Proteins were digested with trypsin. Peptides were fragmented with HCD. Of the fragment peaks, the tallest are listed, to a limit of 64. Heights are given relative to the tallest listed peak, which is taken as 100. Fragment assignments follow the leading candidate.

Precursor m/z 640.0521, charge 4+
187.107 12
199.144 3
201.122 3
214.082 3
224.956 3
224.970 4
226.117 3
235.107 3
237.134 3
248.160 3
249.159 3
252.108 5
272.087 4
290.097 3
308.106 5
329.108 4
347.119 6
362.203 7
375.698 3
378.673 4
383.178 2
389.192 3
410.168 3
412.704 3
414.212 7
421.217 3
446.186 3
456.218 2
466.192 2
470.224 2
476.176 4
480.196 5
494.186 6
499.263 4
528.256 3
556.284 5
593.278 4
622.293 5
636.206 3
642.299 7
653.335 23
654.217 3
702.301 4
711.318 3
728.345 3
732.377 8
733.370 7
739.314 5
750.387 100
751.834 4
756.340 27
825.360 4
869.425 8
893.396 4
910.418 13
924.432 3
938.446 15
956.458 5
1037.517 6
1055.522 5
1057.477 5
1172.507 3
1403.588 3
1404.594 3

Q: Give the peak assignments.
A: y2 248.160; y3 362.203; y4 499.263; y5 556.284; y6 653.335; y7 750.387; y7 2+ 375.698; y8 910.418; y9 1057.477; y10 1172.507; y13 1403.588; y13 2+ 702.301; y14 2+ 751.834; b3 414.212; b4 528.256; b5 642.299; b6 756.340; b6 2+ 378.673; b7 869.425; b8 956.458; b9 1055.522; y7-H2O 732.377; y8-NH3 893.396; b6-NH3 739.314; b8-H2O 938.446; b9-H2O 1037.517; a2 249.159; a6 728.345; internal SV 187.107; internal VV 199.144; internal IS 201.122; internal HN 252.108; internal SSD-H2O 272.087; internal SSD 290.097; internal FC[Carbamidomethyl] 308.106; internal GSSD 347.119; internal PPGH 389.192; internal NNNI 456.218; internal HNNN 480.196; y13 isotope 1404.594

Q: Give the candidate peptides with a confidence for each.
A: YLHNNNISVVGSSDFC[Carbamidomethyl]PPGHNTK
Confidence in the match: firm
Other contenders: none